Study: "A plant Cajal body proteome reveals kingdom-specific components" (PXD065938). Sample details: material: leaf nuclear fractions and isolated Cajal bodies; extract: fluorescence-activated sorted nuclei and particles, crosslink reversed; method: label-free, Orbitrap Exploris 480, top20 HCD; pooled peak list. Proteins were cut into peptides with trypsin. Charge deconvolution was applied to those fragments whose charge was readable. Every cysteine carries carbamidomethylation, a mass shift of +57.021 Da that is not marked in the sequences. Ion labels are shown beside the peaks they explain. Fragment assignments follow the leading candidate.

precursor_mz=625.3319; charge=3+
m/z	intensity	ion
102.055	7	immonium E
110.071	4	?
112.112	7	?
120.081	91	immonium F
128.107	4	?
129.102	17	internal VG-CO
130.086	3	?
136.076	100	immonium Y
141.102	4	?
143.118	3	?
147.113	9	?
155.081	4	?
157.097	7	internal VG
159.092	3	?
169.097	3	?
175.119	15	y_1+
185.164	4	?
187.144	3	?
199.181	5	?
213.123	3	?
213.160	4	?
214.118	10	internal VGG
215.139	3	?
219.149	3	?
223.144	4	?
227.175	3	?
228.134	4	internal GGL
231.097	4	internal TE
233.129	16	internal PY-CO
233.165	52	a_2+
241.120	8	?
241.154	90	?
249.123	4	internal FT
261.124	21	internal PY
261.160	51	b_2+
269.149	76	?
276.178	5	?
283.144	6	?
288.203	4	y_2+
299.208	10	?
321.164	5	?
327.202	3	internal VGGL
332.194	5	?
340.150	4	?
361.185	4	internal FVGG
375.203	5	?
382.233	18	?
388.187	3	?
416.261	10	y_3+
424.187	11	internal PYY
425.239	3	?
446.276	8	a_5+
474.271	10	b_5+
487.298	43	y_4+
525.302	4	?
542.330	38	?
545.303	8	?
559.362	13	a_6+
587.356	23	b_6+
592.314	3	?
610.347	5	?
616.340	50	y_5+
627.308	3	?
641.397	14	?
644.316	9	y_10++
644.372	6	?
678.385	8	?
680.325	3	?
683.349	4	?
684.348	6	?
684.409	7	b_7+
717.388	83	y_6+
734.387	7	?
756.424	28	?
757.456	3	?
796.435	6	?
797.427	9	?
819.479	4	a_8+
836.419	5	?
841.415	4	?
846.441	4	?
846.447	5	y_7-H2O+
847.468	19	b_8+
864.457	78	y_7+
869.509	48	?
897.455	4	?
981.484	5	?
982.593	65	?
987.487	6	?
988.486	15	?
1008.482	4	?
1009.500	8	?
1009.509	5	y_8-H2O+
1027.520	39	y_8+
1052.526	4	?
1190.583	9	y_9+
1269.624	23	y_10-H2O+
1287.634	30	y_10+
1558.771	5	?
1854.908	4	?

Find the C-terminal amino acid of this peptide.
Arginine, written R.

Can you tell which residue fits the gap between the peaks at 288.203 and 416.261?
The gap comes to 128.058. The residue that fits is glutamine (Q), residue mass 128.059.

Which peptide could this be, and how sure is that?
IFVGGLPYYFTEAQIR (confidence 0.99)

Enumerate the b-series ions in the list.
b2, b5, b6, b7 and b8.

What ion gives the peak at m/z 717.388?
m/z 717.388 is due to y_6+, that is, the last 6 residues (TEAQIR), charge 1+.